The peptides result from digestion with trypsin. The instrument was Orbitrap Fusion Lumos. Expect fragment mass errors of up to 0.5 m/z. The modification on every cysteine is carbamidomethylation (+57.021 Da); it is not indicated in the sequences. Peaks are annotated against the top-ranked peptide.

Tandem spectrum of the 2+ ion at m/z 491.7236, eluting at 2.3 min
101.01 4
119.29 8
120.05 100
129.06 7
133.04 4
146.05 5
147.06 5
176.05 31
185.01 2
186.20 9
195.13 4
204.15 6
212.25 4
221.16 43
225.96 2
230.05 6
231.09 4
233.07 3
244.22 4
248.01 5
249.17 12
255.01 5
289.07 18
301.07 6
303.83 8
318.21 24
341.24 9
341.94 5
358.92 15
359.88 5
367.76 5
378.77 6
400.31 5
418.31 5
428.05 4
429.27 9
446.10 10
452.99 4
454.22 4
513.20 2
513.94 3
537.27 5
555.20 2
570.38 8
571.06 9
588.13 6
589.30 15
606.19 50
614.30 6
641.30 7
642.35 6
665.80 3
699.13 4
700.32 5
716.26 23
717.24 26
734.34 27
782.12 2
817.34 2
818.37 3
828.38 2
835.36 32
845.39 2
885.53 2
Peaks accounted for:
147.06 y1
204.15 y2
318.21 y3
446.10 y4
606.19 y5
303.83 y5^2
734.34 y6
367.76 y6^2
835.36 y7
249.17 b2
537.27 b4
129.06 y1-H2O
186.20 y2-H2O
301.07 y3-NH3
429.27 y4-NH3
589.30 y5-NH3
717.24 y6-NH3
817.34 y7-H2O
221.16 a2
Top candidate: FTQCQNGK
Certainty: confident
Could also be: none
Formula: C40H63N13O14S; Precursor mass error: -1.2 ppm; Explained intensity: 45%; Stretches of unproven order: none